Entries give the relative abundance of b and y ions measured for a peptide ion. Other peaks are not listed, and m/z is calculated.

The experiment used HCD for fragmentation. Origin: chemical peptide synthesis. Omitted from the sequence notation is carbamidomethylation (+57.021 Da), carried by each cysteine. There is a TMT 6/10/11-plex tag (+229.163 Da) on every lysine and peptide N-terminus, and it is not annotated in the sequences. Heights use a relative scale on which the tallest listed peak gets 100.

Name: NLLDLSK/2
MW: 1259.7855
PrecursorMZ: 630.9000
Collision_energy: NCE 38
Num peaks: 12
344.213 100 b1
376.276 36 y1
457.297 68 b2
463.308 45 y2
570.381 32 b3
576.392 82 y3
685.408 86 b4
691.419 36 y4
798.492 14 b5
804.503 23 y5
885.524 9 b6
917.587 14 y6

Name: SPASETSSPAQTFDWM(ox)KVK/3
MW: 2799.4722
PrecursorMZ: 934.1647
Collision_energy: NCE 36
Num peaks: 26
317.202 100 b1
376.276 87 y1
416.805 13 y3++
475.344 30 y2
485.292 17 b3
572.324 22 b4
583.362 39 y5++
701.367 43 b5
764.934 9 y8++
802.414 30 b6
828.963 4 y9++
889.446 43 b7
956.524 4 y12++
976.478 83 b8
1000.040 4 y13++
1144.568 26 b10
1158.601 4 y16++
1165.717 9 y5
1213.109 4 b18++
1242.646 13 y18++
1272.627 17 b11
1280.744 4 y6
1373.675 9 b12
1427.812 4 y7
1520.743 4 b13
1635.770 17 b14

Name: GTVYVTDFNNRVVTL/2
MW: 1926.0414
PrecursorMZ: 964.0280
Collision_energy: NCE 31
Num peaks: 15
287.192 20 b1
388.239 40 b2
487.308 50 b3
650.371 50 b4
748.888 40 b11++
749.440 50 b5
798.423 20 b12++
847.957 40 b13++
850.487 20 b6
898.481 20 b14++
962.542 100 y8
965.514 90 b7
1178.616 30 y10
1277.685 20 y11
1440.748 20 y12

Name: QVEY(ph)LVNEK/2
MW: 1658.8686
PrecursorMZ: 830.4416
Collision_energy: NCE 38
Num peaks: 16
358.229 55 b1
376.276 100 y1
457.297 25 b2
505.318 17 y2
586.340 21 b3
619.361 28 y3
718.430 13 y4
829.369 15 b4
831.514 7 y5
942.453 14 b5
1041.522 7 b6
1074.543 4 y6
1155.565 5 b7
1203.586 6 y7
1284.607 7 b8
1302.654 6 y8

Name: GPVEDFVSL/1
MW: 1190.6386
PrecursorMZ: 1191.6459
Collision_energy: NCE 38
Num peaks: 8
287.192 29 b1
384.244 8 b2
483.313 19 b3
612.355 20 b4
727.382 100 b5
874.451 23 b6
973.519 7 b7
1060.551 2 b8